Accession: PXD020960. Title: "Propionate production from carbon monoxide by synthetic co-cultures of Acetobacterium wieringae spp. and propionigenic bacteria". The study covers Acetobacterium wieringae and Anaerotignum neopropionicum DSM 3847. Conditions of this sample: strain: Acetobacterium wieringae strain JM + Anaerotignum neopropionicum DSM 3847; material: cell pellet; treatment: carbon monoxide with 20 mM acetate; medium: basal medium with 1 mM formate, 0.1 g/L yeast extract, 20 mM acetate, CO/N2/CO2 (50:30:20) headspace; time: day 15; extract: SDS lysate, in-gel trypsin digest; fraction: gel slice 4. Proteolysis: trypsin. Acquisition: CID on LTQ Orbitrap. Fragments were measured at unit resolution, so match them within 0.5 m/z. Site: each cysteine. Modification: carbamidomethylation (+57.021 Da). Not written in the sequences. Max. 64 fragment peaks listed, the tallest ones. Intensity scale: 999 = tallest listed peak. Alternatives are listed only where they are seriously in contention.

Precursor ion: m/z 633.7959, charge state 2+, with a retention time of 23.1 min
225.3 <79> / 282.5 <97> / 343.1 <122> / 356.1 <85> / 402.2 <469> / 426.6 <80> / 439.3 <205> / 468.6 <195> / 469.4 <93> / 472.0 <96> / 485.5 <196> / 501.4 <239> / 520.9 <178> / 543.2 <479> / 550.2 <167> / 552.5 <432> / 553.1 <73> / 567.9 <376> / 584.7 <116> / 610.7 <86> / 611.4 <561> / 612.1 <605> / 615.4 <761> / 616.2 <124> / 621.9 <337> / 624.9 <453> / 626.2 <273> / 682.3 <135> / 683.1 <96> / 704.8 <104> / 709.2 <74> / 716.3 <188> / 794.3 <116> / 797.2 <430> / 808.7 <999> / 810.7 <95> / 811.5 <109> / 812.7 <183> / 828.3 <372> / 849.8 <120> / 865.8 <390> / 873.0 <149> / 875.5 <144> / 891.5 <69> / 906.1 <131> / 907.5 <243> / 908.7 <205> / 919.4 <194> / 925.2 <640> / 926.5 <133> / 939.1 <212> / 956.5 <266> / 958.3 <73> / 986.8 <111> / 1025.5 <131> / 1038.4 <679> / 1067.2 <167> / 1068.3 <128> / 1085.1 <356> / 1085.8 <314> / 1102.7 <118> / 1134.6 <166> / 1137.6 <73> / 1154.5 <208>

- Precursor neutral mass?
  1265.577 Da = 2 × (m/z − 1.00728).

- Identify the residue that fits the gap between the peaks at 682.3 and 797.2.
  Observed 114.9, residue mass 115.0, matched to aspartate (D).

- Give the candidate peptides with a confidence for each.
  IDLQDNEKEY
Conf.: 0.99

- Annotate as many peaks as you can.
  439.3: y3 +KEY
682.3: y5 +NE
797.2: y6 +D
925.2: y7 +Q
1038.4: y8 +L
828.3: b7
956.5: b8 +K
543.2: b9++ +E
550.2: y4-H2O
624.9: precursor-H2O++

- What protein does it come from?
  Hsp20/alpha crystallin family protein (LNN31_06690, A0ABY6HIH9, Acetobacterium wieringae), residues 48 to 57 (other genes whose proteins hold it: 2).

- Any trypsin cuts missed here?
  1 missed, following K8.

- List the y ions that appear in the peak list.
  y3, y5, y6, y7 and y8.

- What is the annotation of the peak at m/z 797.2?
  Ion y6 is the peak at m/z 797.2: the last 6 residues (DNEKEY), charge 1+.